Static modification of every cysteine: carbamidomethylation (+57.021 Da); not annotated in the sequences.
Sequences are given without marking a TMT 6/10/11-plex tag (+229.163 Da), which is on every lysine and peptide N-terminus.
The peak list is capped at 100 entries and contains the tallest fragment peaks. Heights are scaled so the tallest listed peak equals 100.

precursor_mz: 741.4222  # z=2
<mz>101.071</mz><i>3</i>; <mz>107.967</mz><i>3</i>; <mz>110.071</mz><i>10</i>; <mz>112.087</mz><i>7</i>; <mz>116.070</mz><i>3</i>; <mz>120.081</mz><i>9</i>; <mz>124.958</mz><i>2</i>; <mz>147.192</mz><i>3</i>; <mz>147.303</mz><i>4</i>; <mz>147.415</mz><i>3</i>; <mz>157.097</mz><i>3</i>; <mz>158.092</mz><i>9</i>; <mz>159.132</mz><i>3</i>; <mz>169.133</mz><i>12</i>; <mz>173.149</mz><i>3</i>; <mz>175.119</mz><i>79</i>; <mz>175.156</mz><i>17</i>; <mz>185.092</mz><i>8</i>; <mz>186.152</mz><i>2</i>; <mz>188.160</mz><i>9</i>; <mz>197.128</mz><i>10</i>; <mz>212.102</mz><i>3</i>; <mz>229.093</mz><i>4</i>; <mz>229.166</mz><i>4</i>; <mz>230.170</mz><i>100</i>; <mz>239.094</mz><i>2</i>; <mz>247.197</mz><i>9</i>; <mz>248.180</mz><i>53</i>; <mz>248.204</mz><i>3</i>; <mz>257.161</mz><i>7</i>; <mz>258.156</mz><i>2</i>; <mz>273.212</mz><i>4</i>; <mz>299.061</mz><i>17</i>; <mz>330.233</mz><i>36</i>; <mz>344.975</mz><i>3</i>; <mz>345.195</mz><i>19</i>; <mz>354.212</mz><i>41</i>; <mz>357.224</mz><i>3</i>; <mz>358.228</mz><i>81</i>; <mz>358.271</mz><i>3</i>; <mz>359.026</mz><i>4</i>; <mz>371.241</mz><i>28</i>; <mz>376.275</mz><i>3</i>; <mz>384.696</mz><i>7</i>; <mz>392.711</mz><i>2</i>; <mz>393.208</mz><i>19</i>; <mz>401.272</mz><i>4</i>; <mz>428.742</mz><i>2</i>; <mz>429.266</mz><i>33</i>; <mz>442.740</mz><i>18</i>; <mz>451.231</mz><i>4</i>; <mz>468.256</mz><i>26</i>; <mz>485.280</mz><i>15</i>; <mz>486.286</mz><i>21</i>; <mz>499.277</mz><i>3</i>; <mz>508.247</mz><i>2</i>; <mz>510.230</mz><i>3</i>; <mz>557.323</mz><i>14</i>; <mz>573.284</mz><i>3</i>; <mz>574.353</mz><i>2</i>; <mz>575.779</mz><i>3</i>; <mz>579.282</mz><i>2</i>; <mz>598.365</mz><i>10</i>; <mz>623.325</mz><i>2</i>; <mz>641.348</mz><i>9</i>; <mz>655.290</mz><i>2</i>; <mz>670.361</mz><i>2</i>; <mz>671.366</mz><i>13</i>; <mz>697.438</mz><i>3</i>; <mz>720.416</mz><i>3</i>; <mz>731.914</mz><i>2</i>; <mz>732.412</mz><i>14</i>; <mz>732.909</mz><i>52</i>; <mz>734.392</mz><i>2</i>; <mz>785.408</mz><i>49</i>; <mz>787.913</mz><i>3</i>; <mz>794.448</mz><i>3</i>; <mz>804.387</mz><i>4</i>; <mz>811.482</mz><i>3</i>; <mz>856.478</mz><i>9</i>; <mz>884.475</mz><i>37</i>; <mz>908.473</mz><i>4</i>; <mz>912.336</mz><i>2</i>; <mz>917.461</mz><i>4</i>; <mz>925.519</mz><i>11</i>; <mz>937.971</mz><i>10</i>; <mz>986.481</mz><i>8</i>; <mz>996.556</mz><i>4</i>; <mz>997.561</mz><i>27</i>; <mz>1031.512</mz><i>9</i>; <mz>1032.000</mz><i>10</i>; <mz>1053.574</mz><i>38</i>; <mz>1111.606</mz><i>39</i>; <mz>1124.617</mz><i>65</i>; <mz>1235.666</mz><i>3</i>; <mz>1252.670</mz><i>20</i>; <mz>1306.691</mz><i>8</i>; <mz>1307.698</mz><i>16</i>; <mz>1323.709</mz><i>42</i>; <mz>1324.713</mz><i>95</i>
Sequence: QAGANNVINPVR (0.99)
Elemental formula: C60[13C]4H109N20[15N]O19; Theoretical neutral mass: 1480.8313 Da; Matched intensity: 63%; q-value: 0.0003
Fragment ions: 175.119 y1; 371.241 y3; 485.280 y4; 598.365 y5; 697.438 y6; 811.482 y7; 925.519 y8; 996.556 y9; 1053.574 y10; 1124.617 y11; 358.228 b1; 429.266 b2; 486.286 b3; 557.323 b4; 671.366 b5; 785.408 b6; 884.475 b7; 997.561 b8; 1111.606 b9; 158.092 y1-NH3; 257.161 y2-NH3; 354.212 y3-NH3; 468.256 y4-NH3; 794.448 y7-NH3; 330.233 a1; 401.272 a2; 856.478 a7; 732.412 prec-H2O++; 732.909 prec-NH3++; 169.133 internal PV-CO; 197.128 internal PV; 212.102 internal NP; 229.093 internal NN; 101.071 imm. Q; 112.087 imm. R-NH3; 230.170 cleaved tag

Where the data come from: Species sampled: Qipengyuania flava. Sample conditions: strain: 21-3; genome: CP032228; material: cells; genotype: wild type; medium: 2216E marine broth in artificial seawater. The digest was prepared with trypsin. Spectra were recorded on Q Exactive Plus using HCD fragmentation.